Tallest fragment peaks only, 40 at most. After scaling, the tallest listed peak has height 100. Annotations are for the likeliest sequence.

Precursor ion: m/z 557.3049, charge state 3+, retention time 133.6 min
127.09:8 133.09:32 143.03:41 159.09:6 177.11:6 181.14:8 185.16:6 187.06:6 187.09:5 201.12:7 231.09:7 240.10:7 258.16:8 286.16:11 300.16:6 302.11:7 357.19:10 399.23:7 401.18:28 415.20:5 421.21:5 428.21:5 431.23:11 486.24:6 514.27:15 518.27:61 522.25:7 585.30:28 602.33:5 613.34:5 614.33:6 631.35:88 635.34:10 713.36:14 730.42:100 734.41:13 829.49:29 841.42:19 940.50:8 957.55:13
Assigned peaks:
  181.14 y1
  431.23 y3
  518.27 y4
  631.35 y5
  730.42 y6
  829.49 y7
  957.55 y8
  286.16 b2
  401.18 b3
  514.27 b4
  585.30 b5
  713.36 b6
  841.42 b7
  940.50 b8
  613.34 y5-H2O
  614.33 y5-NH3
  258.16 a2
  201.12 int LS
  300.16 int DLA
  302.11 int WD
  415.20 int WDL
  428.21 int DLAQ
  486.24 int WDLA
  159.09 W immonium
Best match: VWDLAQQVVLSSYR[+6.0201] (prob. 99%)
Modified residues: a heavy SILAC label on R14; Error: -0.1 ppm; Intensity explained: 74%; Protein: Methylosome protein WDR77 (WDR77, Q9BQA1); Organism: Homo sapiens

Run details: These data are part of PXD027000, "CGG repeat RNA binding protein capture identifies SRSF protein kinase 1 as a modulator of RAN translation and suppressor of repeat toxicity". The material is from Homo sapiens. Sample conditions: strain: HEK293T; material: cells; extract: FLAG pull-down of PP7-tagged RNA. Proteins were cut into peptides with trypsin. Acquisition details: instrument Orbitrap Fusion, fragmentation HCD.